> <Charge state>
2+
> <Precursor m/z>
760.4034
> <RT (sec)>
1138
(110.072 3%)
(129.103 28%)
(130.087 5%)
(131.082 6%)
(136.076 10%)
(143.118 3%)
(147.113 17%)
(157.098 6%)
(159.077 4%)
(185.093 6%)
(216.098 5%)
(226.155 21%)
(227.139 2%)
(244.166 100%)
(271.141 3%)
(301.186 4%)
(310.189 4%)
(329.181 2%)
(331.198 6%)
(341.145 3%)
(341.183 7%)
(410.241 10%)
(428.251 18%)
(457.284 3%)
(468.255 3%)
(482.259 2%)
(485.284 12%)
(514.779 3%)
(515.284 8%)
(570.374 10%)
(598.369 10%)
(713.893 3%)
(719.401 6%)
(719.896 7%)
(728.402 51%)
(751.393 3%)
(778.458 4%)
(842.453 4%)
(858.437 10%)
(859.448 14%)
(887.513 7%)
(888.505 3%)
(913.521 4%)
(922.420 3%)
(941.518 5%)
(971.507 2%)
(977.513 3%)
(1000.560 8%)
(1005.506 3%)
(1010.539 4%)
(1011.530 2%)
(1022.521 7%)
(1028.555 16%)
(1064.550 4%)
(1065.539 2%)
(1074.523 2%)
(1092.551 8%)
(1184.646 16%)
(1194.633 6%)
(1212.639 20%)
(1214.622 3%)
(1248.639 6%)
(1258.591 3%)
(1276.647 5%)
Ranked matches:
  SAGIRIPM(+15.99)YSPSPK (0.99)
Theoretical neutral mass: 1518.7864 Da | Mass error: +3.8 ppm | Cleavages seen: 11 of 13 | Protein: Glutamine synthetase (glnA, A0A0K2G9R8) | Protein's organism: Nitrospira moscoviensis
Ion assignments: 147.113 y1, 244.166 y2, 331.198 y3, 428.251 y4, 515.284 y5, 159.077 b2, 216.098 b3, 329.181 b4, 485.284 b5, 598.369 b6, 842.453 b8, 1092.551 b10, 1276.647 b12, 129.103 y1-H2O, 130.087 y1-NH3, 226.155 y2-H2O, 227.139 y2-NH3, 410.241 y4-H2O, 858.437 y8-CH4SO, 468.255 b5-NH3, 778.458 b8-CH4SO, 941.518 b9-CH4SO, 1028.555 b10-CH4SO, 1212.639 b12-CH4SO, 131.082 a2, 301.186 a4, 570.374 a6, 1248.639 a12, 728.402 precursor-CH4SO^2, 751.393 precursor-H2O^2, 157.098 internal SP-CO, 185.093 internal SP, 136.076 immonium Y

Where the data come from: Origin (species): Nitrospira moscoviensis. The sample: strain: M-1; genome: NZ_CP011801.1; material: cells; medium: NOB mineral salts medium with nitrite; setting: membrane bioreactor, steady state; extract: membrane protein fraction (DDM solubilised). Digestion was done with trypsin. Instrument for these spectra: Q Exactive.